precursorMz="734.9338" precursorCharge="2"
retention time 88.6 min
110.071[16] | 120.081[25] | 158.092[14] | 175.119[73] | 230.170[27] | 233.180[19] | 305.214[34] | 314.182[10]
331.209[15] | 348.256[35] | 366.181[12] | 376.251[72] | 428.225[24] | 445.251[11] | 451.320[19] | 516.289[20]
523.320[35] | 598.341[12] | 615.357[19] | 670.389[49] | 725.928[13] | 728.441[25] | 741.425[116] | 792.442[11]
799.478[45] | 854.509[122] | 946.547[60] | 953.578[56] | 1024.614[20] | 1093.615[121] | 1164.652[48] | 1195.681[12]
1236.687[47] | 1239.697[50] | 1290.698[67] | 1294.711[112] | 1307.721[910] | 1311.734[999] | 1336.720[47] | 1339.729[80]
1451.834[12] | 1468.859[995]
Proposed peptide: (tmtpro)-AFFALVANGVR (prob. 99%)
Formula: C63[13C]7H110N16[15N]2O16; Calculated mass: 1467.8523 Da; Mass error: +0.5 ppm; Explained intensity: 45%; Precursor neutral mass: 1467.853 Da
Fragment annotation:
y1	175.119
y3	331.209
y4	445.251
y5	516.289
y6	615.357
y7	728.441
y8	799.478
y9	946.547
y10	1093.615
b1	376.251
b2	523.320
b3	670.389
b4	741.425
b5	854.509
b6	953.578
b7	1024.614
b9	1195.681
y1-NH3	158.092
y3-NH3	314.182
y4-NH3	428.225
a1	348.256
p-H2O²⁺	725.928
p	1468.859
internal-FFA	366.181
imm. F	120.081
cleaved tag	305.214

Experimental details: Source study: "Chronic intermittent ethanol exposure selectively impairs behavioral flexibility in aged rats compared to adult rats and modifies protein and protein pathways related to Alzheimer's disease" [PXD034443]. The sample comes from Rattus norvegicus. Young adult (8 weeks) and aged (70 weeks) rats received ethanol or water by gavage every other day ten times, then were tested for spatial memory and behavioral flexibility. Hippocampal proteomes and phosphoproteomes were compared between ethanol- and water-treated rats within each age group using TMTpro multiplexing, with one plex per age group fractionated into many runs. Conditions of this sample: material: hippocampus; time: aged (70 weeks old at start); tmt mix: ethanol gavage and water gavage rats; fraction: 6. The sample was digested using trypsin. Source instrument: Q Exactive HF.